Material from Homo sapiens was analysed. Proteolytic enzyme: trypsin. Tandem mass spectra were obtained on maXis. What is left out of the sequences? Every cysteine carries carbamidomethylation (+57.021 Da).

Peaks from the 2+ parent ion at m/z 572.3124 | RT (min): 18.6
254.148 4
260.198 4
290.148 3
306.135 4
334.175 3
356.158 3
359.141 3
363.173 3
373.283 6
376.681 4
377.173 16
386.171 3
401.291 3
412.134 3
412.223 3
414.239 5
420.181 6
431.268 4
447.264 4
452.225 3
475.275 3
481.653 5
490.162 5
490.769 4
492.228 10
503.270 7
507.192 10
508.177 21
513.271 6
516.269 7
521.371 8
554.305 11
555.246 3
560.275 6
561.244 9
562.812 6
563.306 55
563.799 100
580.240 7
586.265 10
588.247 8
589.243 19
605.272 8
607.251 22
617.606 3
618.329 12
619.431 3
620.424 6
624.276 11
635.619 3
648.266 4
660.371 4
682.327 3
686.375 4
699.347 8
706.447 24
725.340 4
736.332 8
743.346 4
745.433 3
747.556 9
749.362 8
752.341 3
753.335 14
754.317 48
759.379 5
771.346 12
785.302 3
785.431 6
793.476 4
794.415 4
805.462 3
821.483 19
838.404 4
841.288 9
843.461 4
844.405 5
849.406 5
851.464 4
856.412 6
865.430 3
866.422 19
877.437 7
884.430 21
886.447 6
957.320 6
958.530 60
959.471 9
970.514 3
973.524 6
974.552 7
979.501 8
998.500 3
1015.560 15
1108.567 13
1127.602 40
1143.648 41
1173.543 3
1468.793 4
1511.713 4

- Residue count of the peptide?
  Length: 10 residues.

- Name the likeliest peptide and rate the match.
  QGHN[Deamidated]SVFLIK [confident]

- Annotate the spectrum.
  260.198,y2 +IK
373.283,y3 +L
706.447,y6 +SVF
821.483,y7 +N[Deamidated]
1015.560,y9 +GH
624.276,b6
771.346,b7 +F
884.430,b8 +L
507.192,b5-H2O
508.177,b5-NH3
607.251,b6-NH3
753.335,b7-H2O
754.317,b7-NH3
377.173,b7-H2O(2+)
866.422,b8-H2O
979.501,b9-H2O
743.346,a7
563.306,parent-H2O(2+)
563.799,parent-NH3(2+)
334.175,internal SVF
447.264,internal SVFL

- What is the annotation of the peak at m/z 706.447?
  It is y6 at m/z 706.447: the last 6 residues (SVFLIK), charge 1+.

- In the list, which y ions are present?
  y2, y3, y6, y7 and y9.